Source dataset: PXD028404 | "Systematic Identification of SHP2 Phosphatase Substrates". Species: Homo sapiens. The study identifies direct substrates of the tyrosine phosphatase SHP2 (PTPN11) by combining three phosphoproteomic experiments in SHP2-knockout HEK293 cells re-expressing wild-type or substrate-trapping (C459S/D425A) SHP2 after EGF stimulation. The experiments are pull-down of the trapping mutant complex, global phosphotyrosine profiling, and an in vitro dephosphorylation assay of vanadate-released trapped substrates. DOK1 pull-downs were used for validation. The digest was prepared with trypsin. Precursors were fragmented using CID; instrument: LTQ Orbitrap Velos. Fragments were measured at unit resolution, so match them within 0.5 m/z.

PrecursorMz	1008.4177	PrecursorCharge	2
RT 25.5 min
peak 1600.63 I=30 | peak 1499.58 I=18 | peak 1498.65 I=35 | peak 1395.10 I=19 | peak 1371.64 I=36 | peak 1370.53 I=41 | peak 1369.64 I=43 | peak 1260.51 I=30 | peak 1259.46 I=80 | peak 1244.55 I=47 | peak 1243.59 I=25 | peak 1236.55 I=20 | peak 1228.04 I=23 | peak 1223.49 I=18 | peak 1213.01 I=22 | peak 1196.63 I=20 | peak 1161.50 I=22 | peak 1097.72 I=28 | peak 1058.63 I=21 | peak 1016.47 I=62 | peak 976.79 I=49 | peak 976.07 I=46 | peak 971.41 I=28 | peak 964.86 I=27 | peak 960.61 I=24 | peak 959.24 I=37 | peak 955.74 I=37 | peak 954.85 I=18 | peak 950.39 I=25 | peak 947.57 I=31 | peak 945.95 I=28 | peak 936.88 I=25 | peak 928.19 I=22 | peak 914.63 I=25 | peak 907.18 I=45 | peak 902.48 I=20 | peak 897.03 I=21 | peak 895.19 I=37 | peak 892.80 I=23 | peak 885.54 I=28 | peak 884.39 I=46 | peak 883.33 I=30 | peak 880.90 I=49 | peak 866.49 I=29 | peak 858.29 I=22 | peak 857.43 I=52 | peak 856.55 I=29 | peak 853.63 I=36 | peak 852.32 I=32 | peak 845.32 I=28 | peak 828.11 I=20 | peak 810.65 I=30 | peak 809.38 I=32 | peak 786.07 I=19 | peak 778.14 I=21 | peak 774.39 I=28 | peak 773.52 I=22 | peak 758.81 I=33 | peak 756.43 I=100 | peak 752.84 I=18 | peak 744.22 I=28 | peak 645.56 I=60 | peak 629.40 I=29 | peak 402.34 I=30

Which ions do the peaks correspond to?
y4: 402.34
y6 +QY[+79.9663]: 773.52
y7 +E: 902.48
y8 +N: 1016.47
y9 +Y[+79.9663]: 1259.46
y11^2 +EQ: 758.81
y12^2 +T: 809.38
y15^2 +ADL: 959.24
b6: 629.40
b10: 1243.59
y14-H2O^2: 914.63
y9 isotope: 1260.51

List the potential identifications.
VADLTEQY[+79.9663]NEQY[+79.9663]GAVR [99%]

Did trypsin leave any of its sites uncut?
None present.

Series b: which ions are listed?
b6 and b10.

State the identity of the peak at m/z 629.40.
The m/z 629.40 peak is b6, meaning the first 6 residues (VADLTE), charge 1+.

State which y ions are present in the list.
y4, y6, y7, y8, y9, y11, y12 and y15.